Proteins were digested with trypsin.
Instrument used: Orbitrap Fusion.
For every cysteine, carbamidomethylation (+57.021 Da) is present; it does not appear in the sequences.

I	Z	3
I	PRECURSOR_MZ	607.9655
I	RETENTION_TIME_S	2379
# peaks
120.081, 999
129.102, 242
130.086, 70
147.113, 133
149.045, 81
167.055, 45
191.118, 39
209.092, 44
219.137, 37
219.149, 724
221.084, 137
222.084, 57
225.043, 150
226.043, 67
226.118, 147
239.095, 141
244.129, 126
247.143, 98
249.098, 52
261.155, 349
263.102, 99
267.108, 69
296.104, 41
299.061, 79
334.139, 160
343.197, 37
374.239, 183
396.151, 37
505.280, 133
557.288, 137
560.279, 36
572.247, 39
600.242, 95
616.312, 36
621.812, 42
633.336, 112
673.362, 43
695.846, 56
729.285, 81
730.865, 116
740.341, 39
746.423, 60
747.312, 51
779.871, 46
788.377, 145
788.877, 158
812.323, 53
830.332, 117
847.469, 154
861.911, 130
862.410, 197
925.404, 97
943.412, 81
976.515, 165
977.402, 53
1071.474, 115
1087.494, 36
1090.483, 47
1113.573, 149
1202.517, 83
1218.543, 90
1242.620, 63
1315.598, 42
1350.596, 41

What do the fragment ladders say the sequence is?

Precursor neutral mass is 1820.875 Da (m/z 607.9655, charge state 3+).

y ladder from the C-terminus, baseline water + proton = 19.018:
y1 147.113: +128.095 = K
y2 261.155: +114.042 = N
y3 374.239: +113.084 = L/I
y4 505.280: +131.041 = M
y5 633.336: +128.056 = Q
y6 746.423: +113.087 = L/I
y7 847.469: +101.046 = T
y8 976.515: +129.046 = E
y9 1113.573: +137.058 = H
y10 1242.620: +129.047 = E
Final y -> MH+: 579.26 = a stretch of undetermined residues

Reading, N- to C-terminus: {579.26}EHETLQMLNK (unresolved stretches are given as masses). Read L as L or I.

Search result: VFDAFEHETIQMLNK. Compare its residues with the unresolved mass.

- VFDAF: calculated 579.269, observed 579.26
Peptide mass: 1820.877 Da (calculated).

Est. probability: 0.99
Peak annotations:
120.081 → F immonium
129.102 → y1-18
130.086 → y1-17
147.113 → y1
219.149 → a2
244.129 → y2-17
247.143 → b2
249.098 → internal EH-18
261.155 → y2
263.102 → internal FD
267.108 → internal EH
334.139 → internal FDA
343.197 → internal TIQ
374.239 → y3
396.151 → internal EHE
505.280 → y4
557.288 → y9(2+)
616.312 → y5-17
621.812 → y10(2+)
633.336 → y5
730.865 → y12(2+)
746.423 → y6
779.871 → y13-17(2+)
788.377 → y13(2+)
788.877 → y13(2+) 13C
847.469 → y7
861.911 → y14(2+)
862.410 → y14(2+) 13C
976.515 → y8
1113.573 → y9
1242.620 → y10